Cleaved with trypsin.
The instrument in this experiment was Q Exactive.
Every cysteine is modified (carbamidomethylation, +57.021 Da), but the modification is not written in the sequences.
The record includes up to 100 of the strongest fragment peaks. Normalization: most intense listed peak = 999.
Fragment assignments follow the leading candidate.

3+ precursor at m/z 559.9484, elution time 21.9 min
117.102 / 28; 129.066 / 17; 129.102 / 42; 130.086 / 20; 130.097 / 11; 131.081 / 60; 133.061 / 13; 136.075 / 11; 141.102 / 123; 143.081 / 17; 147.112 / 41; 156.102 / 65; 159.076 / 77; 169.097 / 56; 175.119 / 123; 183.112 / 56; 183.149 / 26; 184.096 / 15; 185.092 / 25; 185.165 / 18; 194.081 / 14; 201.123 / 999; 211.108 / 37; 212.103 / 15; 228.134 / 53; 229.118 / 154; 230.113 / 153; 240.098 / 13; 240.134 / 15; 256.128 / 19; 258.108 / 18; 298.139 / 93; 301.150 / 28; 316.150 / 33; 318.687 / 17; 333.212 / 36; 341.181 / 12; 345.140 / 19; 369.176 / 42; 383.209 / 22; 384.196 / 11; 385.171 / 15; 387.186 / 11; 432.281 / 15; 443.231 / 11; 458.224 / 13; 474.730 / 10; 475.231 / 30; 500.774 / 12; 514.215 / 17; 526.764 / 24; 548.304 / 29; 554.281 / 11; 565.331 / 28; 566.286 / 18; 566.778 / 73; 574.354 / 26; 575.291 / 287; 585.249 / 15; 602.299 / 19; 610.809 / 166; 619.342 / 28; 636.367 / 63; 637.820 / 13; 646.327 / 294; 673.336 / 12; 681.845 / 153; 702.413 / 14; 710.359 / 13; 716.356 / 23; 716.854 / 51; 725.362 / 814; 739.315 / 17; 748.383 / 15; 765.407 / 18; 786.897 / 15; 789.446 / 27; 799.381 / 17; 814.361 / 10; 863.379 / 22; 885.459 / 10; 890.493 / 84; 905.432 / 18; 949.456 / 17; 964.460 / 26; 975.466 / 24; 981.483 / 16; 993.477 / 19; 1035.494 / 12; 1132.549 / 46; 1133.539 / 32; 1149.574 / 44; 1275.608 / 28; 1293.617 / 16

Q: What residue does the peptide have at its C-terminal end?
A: Arginine, written R.

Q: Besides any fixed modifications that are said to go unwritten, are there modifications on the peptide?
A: No modifications to list.

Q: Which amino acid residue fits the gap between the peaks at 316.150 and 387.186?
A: Spacing 71.036 -> alanine (A), residue mass 71.037.

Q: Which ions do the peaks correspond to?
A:
- 131.08: SA-CO internal
- 141.10: AP-CO internal
- 143.08: AA internal
- 159.08: SA internal
- 169.10: AP internal
- 175.12: y(1)
- 201.12: a(2)
- 211.11: b(2)-H2O
- 212.10: SAA-H2O internal
- 229.12: b(2)
- 230.11: SAA internal
- 240.13: AAP internal
- 256.13: PAS internal
- 298.14: b(3)-H2O
- 301.15: SAAA internal
- 316.15: b(3)
- 318.69: y(5)^2
- 369.18: b(4)-H2O
- 383.21: y(6)^2
- 385.17: PASE internal
- 387.19: b(4)
- 458.22: b(5)
- 514.22: PASEE internal
- 526.76: y(9)^2
- 548.30: y(4)-NH3
- 565.33: y(4)
- 566.29: y(10)-H2O^2
- 566.78: y(10)-NH3^2
- 575.29: y(10)^2
- 585.25: PASEEA internal
- 602.30: y(11)-NH3^2
- 610.81: y(11)^2
- 619.34: y(5)-NH3
- 636.37: y(5)
- 637.82: y(12)-NH3^2
- 646.33: y(12)^2
- 673.34: y(13)-NH3^2
- 681.85: y(13)^2
- 716.36: y(14)-H2O^2
- 716.85: y(14)-NH3^2
- 725.36: y(14)^2
- 748.38: y(6)-NH3
- 765.41: y(6)
- 964.46: y(8)-NH3
- 981.48: y(8)
- 1035.49: y(9)-NH3
- 1132.55: y(10)-NH3
- 1149.57: y(10)

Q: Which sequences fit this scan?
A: {"DISAAAPASEEAPHRR": 0.99}

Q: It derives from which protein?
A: Lectin, mannose-binding, 1 (LMAN1, A0A671VGK8), residues 50 to 65.